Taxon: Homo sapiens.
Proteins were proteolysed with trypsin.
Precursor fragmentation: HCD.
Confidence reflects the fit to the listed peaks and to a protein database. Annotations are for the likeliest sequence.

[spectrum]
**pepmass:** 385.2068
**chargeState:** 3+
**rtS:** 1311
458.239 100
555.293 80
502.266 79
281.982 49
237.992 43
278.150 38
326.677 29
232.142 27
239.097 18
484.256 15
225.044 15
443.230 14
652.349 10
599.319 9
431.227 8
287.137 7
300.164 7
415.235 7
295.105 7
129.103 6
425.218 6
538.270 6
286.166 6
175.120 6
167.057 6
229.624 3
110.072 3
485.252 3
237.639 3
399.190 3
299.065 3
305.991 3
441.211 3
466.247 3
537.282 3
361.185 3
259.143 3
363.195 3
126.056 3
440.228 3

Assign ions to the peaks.
175.120: y1 +R; 232.142: y2 +G; 361.185: y3 +E; 458.239: y4 +P; 229.624: y4^2; 555.293: y5 +P; 278.150: y5^2; 652.349: y6 +P; 326.677: y6^2; 431.227: b5; 502.266: b6 +A; 599.319: b7 +P; 300.164: b7^2; 440.228: y4-H2O; 441.211: y4-NH3; 537.282: y5-H2O; 538.270: y5-NH3; 425.218: y9-H2O^2; 484.256: b6-H2O; 287.137: int. ASGA

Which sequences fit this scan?
SKASGAPPPEGR (0.99)

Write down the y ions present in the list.
y1, y2, y3, y4, y5 and y6.

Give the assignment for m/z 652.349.
The signal at m/z 652.349 is annotated y6: the last 6 residues (PPPEGR), charge 1+.

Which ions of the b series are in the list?
b5, b6 and b7.

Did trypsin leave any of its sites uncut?
1, C-terminal to K2.